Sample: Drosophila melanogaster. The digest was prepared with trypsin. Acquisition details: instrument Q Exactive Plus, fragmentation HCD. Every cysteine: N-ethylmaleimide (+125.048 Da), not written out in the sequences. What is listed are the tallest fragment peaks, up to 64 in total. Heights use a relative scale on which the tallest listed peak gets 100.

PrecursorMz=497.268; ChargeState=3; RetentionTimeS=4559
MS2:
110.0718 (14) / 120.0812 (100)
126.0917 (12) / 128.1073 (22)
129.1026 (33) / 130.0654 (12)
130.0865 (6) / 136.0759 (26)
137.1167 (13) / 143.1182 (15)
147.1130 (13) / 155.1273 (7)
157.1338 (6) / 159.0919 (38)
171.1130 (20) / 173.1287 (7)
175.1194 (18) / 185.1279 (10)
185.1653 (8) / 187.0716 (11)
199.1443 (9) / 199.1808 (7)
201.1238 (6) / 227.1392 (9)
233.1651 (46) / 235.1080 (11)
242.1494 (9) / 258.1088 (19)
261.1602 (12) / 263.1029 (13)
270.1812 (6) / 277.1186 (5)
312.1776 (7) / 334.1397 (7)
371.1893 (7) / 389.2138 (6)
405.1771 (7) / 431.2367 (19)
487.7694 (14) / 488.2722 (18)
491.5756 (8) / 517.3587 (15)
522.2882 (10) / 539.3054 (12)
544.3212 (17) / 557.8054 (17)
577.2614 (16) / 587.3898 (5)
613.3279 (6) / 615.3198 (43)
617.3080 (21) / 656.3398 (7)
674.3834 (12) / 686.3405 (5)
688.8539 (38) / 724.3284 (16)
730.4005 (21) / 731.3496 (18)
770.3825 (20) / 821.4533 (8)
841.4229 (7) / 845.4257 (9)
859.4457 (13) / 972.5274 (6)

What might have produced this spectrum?
* IFDAALKNPMNQK: 0.99

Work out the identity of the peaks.
mz,ion
120.08,Imm-F
129.10,y1-H2O
130.09,y1-NH3
147.11,y1
233.17,a2
258.11,int. DAA
261.16,b2
334.14,int. FDA
389.21,y3
405.18,int. FDAA
522.29,y9^2
557.81,y10^2
615.32,y11^2
617.31,y5
688.85,y12^2
731.35,y6
859.45,y7
972.53,y8